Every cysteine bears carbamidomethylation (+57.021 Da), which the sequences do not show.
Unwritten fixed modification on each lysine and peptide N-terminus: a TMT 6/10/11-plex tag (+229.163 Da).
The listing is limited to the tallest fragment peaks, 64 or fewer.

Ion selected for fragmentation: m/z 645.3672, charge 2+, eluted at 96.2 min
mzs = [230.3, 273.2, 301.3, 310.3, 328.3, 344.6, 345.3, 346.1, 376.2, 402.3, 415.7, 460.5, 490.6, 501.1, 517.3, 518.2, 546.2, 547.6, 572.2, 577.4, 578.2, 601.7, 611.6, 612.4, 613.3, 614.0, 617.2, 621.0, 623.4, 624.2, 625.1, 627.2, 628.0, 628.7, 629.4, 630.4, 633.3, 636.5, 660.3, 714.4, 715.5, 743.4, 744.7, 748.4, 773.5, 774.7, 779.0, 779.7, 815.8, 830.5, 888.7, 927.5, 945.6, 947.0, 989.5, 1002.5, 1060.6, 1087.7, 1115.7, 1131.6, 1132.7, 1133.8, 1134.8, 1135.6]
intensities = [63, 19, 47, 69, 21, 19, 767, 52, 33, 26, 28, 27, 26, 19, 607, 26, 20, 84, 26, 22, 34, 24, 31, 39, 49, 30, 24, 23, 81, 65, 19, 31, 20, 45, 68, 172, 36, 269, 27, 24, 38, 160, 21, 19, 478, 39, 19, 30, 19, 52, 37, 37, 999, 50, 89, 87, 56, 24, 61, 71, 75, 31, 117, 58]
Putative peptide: ATDLLSDGIR
Reliability: almost certain
Mods: only the fixed ones; Theoretical neutral mass: 1288.7190 Da; Share of listed intensity explained: 69%; Bonds covered: 9 of 9; Species: Paratrimastix pyriformis; Order not shown by the fragments: none
Ions assigned: 273.2 a1, 301.3 b1, 328.3 y3-NH3, 345.3 y3, 402.3 b2, 517.3 b3, 518.2 b3 iso1, 612.4 b4-H2O, 630.4 b4, 636.5 precursor-H2O^2, 660.3 y6, 743.4 b5, 773.5 y7, 830.5 b6, 927.5 b7-H2O, 945.6 b7, 989.5 y9, 1002.5 b8, 1087.7 a9, 1115.7 b9

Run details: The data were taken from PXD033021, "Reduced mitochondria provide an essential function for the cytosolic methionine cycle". This one is from Paratrimastix pyriformis. Conditions of this sample: material: cells; tmt channels: differential centrifugation subcellular fractions (LOPIT). Proteolytic enzyme: trypsin. Acquisition: CID on Orbitrap Fusion. Fragment tolerance: 0.5 m/z.